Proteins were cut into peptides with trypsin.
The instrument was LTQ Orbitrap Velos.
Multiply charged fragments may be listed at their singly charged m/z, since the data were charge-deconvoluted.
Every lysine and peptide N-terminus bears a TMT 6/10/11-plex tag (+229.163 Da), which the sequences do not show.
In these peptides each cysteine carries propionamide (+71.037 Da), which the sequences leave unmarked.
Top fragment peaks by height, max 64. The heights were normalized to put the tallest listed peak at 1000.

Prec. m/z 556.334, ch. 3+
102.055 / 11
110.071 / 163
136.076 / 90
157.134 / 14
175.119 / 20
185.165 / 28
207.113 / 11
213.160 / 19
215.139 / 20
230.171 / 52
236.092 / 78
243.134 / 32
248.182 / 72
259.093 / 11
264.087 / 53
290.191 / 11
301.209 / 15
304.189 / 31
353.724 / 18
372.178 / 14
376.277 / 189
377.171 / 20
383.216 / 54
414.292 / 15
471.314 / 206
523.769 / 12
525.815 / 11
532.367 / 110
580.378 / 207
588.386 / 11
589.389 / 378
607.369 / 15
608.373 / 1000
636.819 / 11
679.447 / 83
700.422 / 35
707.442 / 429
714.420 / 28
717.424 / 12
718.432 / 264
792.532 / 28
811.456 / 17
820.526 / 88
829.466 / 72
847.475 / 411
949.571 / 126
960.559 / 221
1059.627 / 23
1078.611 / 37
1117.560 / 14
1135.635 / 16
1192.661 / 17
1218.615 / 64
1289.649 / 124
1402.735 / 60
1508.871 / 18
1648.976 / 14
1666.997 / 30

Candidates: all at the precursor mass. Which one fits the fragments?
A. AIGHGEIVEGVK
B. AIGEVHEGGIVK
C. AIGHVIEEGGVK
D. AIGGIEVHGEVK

C, AIGHVIEEGGVK.

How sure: confident, 99%
Fragment matches: b4 608.373, b5 707.442, y6 847.475, y4 589.389, y5 718.432, y7 960.559, a4 580.378, b3 471.314, y1 376.277, Imm-H 110.071, b7 949.571, y3 532.367, b6 820.526, a5 679.447, y6-H2O 829.466, tag ion 230.171, b8 1078.611, y5-H2O 700.422, int(IE) 243.134, parent 1666.997, a6 792.532, int(VI-CO) 185.165, y8 1059.627, int(IE-CO) 215.139, int(VI) 213.160, b10 1192.661, b9 1135.635, b2 414.292, b1 301.209, int(IEE) 372.178, int(EE) 259.093, Imm-E 102.055